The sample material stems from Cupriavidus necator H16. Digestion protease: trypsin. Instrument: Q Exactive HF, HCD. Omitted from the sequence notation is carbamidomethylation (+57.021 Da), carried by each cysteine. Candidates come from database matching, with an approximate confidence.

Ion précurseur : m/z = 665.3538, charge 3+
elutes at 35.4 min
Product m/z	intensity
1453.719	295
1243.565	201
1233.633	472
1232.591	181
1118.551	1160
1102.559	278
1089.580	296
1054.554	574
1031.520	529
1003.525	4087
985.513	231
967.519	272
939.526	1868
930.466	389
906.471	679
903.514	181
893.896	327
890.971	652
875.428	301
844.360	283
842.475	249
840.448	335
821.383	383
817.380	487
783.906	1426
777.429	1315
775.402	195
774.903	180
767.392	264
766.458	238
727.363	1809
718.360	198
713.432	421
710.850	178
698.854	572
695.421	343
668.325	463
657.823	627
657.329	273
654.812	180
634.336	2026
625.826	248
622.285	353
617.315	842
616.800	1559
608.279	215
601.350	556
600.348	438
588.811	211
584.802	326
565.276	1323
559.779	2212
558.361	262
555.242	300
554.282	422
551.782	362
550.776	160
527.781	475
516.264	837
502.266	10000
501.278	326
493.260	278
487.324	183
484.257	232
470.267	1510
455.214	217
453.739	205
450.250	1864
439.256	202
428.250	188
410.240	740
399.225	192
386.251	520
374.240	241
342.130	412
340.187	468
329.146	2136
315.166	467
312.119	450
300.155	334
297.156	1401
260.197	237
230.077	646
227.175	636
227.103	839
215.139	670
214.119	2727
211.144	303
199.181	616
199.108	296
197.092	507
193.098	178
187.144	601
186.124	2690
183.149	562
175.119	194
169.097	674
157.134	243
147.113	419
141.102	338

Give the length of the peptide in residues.
19 residues.

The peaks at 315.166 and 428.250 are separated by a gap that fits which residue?
It works out to 113.084, which fits leucine or isoleucine (L/I) (residue mass 113.084).

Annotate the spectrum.
y1 = 147.11 | a2 = 186.12 | b2-NH3 = 197.09 | b2 = 214.12 | y2 = 260.20 | b3-H2O = 297.16 | b3 = 315.17 | y3 = 374.24 | b4-H2O = 410.24 | b4 = 428.25 | y4 = 487.32 | y5 = 558.36 | y11^2 = 588.81 | y12^2 = 617.32 | y6 = 695.42 | y13^2 = 698.85 | y14-H2O^2 = 718.36 | y14^2 = 727.36 | y7 = 766.46 | y15-H2O^2 = 774.90 | y15-H2O^2 iso1 = 775.40 | y15^2 = 783.91 | y16^2 = 840.45 | y17^2 = 890.97 | y8 = 903.51 | y10 = 1089.58 | y12 = 1233.63 | y14 = 1453.72

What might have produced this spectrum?
NVTIIGYGSQ[Deamidated]GHAHALNLK
Match probability: 98%
Competing matches: none close

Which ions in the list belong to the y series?
y1, y2, y3, y4, y5, y6, y7, y8, y10, y11, y12, y13, y14, y15, y16 and y17.